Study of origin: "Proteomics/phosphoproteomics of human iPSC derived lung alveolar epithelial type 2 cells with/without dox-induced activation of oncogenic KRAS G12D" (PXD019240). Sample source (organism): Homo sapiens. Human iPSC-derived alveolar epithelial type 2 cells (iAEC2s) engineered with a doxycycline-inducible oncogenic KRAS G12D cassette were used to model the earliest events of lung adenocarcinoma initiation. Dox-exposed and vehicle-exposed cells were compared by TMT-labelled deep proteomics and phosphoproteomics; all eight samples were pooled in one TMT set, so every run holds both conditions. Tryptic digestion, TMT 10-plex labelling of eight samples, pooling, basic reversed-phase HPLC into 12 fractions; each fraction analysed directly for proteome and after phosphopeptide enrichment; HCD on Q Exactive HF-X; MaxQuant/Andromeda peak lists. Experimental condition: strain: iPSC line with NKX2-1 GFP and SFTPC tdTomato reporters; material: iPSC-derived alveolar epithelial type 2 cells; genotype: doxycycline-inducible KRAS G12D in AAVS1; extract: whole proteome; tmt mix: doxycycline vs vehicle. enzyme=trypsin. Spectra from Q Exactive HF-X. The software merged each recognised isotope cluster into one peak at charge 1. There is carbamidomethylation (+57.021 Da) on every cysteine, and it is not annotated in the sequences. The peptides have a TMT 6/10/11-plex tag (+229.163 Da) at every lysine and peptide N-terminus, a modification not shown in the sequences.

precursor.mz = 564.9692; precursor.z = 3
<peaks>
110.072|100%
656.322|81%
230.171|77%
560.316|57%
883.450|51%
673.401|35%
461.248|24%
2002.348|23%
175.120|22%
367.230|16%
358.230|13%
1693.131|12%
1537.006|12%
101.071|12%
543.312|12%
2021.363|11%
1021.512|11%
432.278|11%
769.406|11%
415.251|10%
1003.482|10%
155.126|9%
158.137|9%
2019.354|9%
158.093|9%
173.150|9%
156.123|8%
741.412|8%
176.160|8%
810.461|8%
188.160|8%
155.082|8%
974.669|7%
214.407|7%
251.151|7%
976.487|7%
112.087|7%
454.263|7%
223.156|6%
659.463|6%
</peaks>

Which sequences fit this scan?
- HSSDINHLVTQGR [0.99]

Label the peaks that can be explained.
y1	175.12
y4	461.25
y5	560.32
y6	673.40
y7	810.46
b1	367.23
b2	454.26
b4	656.32
b5	769.41
b6	883.45
y1-NH3	158.09
b7-NH3	1003.48
a5	741.41
int HL-CO	223.16
int HL	251.15
immonium Q	101.07
immonium H	110.07
immonium R-NH3	112.09
intact tag	230.17

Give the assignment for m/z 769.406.
m/z 769.406 = b5; the first 5 residues (HSSDI), charge 1+.